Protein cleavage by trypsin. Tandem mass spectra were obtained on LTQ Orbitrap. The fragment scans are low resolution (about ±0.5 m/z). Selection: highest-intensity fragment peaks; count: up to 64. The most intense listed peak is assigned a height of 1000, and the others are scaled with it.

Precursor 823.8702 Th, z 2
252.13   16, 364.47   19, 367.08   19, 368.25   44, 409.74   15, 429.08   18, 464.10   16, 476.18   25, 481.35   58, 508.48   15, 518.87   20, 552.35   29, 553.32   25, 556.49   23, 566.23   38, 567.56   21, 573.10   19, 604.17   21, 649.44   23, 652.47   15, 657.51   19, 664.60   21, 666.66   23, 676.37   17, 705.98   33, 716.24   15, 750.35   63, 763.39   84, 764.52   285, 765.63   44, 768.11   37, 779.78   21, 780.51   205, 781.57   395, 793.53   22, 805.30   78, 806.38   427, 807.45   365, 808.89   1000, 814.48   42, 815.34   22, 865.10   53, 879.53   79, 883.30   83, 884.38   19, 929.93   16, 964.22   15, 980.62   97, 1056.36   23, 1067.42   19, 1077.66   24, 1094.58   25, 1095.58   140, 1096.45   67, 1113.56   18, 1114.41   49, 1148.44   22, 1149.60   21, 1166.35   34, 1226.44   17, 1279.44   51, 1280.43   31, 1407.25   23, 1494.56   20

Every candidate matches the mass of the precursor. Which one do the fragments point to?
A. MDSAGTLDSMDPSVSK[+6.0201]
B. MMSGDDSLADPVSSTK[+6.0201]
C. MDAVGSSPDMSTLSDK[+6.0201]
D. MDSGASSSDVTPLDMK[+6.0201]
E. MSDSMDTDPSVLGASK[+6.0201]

MSDSMDTDPSVLGASK[+6.0201], candidate E.

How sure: confident, 99%
Fragment matches: y4 368.25; y5 481.35; b5 552.35; y7-H2O 649.44; y14-H2O^2 705.98; b7-H2O 750.35; y8 764.52; y8 13C 765.63; y9 879.53; b8 883.30; b8 13C 884.38; y10 980.62; b10 1067.42; y11-H2O 1077.66; y11 1095.58; y11 13C 1096.45; b11-H2O 1148.44; b11 1166.35; b12 1279.44; b12 13C 1280.43